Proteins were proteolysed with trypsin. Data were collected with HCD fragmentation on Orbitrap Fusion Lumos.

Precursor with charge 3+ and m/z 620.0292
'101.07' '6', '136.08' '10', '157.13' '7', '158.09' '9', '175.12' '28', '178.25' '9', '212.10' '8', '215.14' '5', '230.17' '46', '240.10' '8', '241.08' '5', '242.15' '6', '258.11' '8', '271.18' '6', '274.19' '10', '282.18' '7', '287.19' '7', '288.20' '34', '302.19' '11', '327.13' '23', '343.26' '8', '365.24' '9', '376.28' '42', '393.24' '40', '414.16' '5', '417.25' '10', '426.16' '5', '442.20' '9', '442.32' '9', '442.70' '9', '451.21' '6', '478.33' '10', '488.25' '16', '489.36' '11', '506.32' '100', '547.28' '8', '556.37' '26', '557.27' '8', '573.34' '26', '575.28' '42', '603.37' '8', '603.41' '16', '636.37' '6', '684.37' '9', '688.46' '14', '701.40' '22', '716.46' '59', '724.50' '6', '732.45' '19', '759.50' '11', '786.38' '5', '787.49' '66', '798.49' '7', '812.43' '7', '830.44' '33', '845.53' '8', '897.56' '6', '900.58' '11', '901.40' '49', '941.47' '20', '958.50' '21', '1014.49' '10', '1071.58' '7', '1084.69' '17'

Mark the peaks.
* 175.12 = y1+
* 288.20 = y2+
* 417.25 = y3+
* 573.34 = y5+
* 701.40 = y6+
* 830.44 = y7+
* 958.50 = y8+
* 1071.58 = y9+
* 393.24 = b1+
* 506.32 = b2+
* 603.37 = b3+
* 716.46 = b4+
* 787.49 = b5+
* 900.58 = b6+
* 158.09 = y1-NH3+
* 271.18 = y2-NH3+
* 684.37 = y6-NH3+
* 812.43 = y7-H2O+
* 941.47 = y8-NH3+
* 365.24 = a1+
* 478.33 = a2+
* 688.46 = a4+
* 759.50 = a5+
* 240.10 = internal QE-H2O
* 242.15 = internal LQ
* 258.11 = internal QE
* 282.18 = internal PLA
* 101.07 = Q immonium
* 136.08 = Y immonium
* 230.17 = intact tag

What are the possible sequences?
1) [TMT6plex]-YLPLALQEQGVEIR, firm, 99%

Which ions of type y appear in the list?
y1, y2, y3, y5, y6, y7, y8 and y9.

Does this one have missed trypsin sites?
There are none.